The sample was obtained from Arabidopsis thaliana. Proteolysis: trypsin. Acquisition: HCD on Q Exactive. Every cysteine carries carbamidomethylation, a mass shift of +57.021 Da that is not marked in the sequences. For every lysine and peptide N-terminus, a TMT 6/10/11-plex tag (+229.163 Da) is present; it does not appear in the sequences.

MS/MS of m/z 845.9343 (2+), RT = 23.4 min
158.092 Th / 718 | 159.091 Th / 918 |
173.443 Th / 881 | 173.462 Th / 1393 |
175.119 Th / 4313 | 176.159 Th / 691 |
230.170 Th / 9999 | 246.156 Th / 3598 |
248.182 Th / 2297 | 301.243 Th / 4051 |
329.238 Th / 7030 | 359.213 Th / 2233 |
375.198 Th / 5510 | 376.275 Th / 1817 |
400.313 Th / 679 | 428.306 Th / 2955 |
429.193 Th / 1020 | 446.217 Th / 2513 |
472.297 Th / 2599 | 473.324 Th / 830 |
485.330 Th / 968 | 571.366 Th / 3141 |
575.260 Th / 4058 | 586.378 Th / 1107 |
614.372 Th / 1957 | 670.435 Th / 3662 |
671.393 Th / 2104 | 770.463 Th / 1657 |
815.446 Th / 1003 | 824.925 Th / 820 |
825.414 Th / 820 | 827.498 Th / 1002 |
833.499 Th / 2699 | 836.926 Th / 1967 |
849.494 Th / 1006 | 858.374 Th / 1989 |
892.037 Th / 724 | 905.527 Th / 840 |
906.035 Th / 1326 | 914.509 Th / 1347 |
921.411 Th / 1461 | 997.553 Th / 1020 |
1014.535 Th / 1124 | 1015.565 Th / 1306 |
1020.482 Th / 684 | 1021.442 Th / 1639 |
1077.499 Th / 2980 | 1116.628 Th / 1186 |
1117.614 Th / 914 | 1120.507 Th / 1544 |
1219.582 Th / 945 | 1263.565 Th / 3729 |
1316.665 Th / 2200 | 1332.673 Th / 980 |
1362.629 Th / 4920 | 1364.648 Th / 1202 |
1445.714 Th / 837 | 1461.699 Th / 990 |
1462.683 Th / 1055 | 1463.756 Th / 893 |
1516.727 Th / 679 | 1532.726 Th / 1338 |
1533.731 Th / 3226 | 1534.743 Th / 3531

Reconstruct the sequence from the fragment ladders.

Precursor (2+) at m/z 845.9343: neutral mass 1689.854 Da.

y series (read from the C-terminus; start 19.018, water plus a proton):
y1 175.119: +156.101 = R
y2 246.156: +71.037 = A
y3 375.198: +129.042 = E
y? 921.411: +546.213 = a gap, not read here
y? 1020.482: +99.071 = V
y? 1077.499: +57.017 = G
y? 1263.565: +186.066 = a gap, perhaps W, or A + D, or E + G
y? 1362.629: +99.064 = V
Difference between MH+ and the last y ion: 328.23 = V with the terminal +229.16

b series from the N-terminal end, starting value H+ (1.007):
b1 329.238: +328.231 = V with the terminal +229.16
b2 428.306: +99.068 = V
b3 485.330: +57.024 = G
b4 614.372: +129.042 = E
b5 671.393: +57.021 = G
b6 770.463: +99.070 = V
b8 914.509: +144.046 = a gap, perhaps G + S
b9 1015.565: +101.056 = T
b11 1316.665: +301.100 = a gap, perhaps D + W
b12 1445.714: +129.049 = E
The gap from the last b ion to the whole peptide (MH+, less water) is 227.14, which corresponds to a gap, perhaps A + R, or L/I + N, or Q + V

What the steps support is VVGEGV(144.046 Da)T(301.100 Da)EAR; they leave the rest open.

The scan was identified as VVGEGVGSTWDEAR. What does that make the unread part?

- GS: calculated 144.053, observed 144.046
- WD: calculated 301.106, observed 301.100
Whole peptide: calculated 1689.853 Da, measured 1689.854.

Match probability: 99%
Identified fragments: 175.119 -> y1, 246.156 -> y2, 375.198 -> y3, 921.411 -> y8, 1020.482 -> y9, 1077.499 -> y10, 1263.565 -> y12, 1362.629 -> y13, 329.238 -> b1, 428.306 -> b2, 485.330 -> b3, 614.372 -> b4, 671.393 -> b5, 770.463 -> b6, 914.509 -> b8, 1015.565 -> b9, 1316.665 -> b11, 1445.714 -> b12, 1516.727 -> b13, 158.092 -> y1-17, 997.553 -> b9-18, 301.243 -> a1, 400.313 -> a2, 586.378 -> a4, 836.926 -> prec-18(2+), 159.091 -> Imm-W, 230.170 -> whole tag